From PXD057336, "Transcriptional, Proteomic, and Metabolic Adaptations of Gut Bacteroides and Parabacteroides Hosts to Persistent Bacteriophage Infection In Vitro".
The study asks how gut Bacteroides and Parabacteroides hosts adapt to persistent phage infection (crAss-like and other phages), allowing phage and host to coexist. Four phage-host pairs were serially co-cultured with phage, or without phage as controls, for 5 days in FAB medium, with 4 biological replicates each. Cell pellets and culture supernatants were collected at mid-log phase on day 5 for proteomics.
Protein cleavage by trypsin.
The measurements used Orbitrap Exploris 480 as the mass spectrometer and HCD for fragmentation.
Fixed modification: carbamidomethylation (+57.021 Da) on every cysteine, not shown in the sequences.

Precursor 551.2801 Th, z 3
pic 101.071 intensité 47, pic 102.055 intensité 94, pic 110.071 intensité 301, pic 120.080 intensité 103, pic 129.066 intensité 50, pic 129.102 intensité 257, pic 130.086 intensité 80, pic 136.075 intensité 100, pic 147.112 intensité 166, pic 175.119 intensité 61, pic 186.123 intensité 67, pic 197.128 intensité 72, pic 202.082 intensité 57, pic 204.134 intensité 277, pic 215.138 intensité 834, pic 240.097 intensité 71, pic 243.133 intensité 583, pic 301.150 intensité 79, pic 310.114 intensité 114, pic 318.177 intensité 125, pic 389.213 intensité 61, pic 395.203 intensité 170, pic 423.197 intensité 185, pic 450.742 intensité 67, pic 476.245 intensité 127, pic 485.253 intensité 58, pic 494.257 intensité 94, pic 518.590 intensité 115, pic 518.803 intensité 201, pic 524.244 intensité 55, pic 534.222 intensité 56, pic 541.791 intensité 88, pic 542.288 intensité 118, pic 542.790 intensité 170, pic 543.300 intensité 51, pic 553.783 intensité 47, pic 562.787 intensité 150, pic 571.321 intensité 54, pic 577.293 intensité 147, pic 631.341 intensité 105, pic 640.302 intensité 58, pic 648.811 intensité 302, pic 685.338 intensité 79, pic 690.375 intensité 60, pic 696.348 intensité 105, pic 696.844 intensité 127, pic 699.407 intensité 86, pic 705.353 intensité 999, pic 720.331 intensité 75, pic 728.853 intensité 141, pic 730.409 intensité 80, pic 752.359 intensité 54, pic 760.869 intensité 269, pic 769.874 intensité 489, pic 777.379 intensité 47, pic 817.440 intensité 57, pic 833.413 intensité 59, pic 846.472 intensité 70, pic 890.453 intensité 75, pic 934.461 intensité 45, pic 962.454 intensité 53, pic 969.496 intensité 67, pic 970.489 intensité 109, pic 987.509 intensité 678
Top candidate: IEIGDHPEALTSANGK - 99%
Calculated monoisotopic mass: 1650.8213 Da
Mass error: -1.7 ppm
Intensity explained: 74%
Bonds covered: 13 of 15
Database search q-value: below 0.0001
Measured neutral mass: 1650.818 Da
Ions assigned: Imm-E at 102.055, Imm-H at 110.071, y1-H2O at 129.102, y1-NH3 at 130.086, y1 at 147.112, y2-H2O at 186.123, y2 at 204.134, a2 at 215.138, b2 at 243.133, y3-NH3 at 301.150, internal GDH at 310.114, y3 at 318.177, y4 at 389.213, internal IGDH at 423.197, y5 at 476.245, y10-H2O^2 at 485.253, y10^2 at 494.257, y11-H2O^2 at 553.783, y11^2 at 562.787, y6 at 577.293, y13-NH3^2 at 640.302, y13^2 at 648.811, y7 at 690.375, y14-H2O^2 at 696.348, y14-NH3^2 at 696.844, y14^2 at 705.353, y15-H2O^2 at 760.869, y15^2 at 769.874, y9 at 890.453, a9 at 934.461, b9 at 962.454, y10-H2O at 969.496, y10-NH3 at 970.489, y10 at 987.509